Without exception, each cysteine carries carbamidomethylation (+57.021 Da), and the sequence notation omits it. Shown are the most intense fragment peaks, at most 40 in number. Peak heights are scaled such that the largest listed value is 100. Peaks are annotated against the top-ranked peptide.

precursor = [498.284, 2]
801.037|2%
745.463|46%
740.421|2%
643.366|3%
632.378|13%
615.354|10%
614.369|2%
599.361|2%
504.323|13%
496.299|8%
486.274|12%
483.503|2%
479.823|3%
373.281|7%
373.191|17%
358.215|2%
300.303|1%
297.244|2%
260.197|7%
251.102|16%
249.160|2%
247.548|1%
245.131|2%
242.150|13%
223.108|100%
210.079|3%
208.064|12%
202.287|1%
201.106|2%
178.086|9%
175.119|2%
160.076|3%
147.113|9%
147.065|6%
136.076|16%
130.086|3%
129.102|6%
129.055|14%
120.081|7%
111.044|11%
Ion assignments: {"y1 +K": 147.113, "y2 +L": 260.197, "y3 +L": 373.281, "y4 +M": 504.323, "y5 +Q": 632.378, "y6 +L": 745.463, "b2 +SY": 251.102, "y1-H2O": 129.102, "y1-NH3": 130.086, "y5-NH3": 615.354, "a2": 223.108, "internal-LQ": 242.150, "internal-ML": 245.131, "internal-MLL": 358.215, "internal-LQM": 373.191, "internal-LQML": 486.274, "imm Y": 136.076}
ID: SYLQMLLK - confident, 99%
Formula: C46H78N10O12S | Monoisotopic mass: 994.5521 Da | Matched intensity: 74% | Bond coverage: 6 of 7 | Protein match: Cyclin-dependent kinase 20 (CDK20, Q8IZL9) | Position in protein: 106-113 | Residues the ladder does not order: S1-Y2

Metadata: Sample organism: Homo sapiens. Protease for the digest: trypsin. Fragmentation | HCD.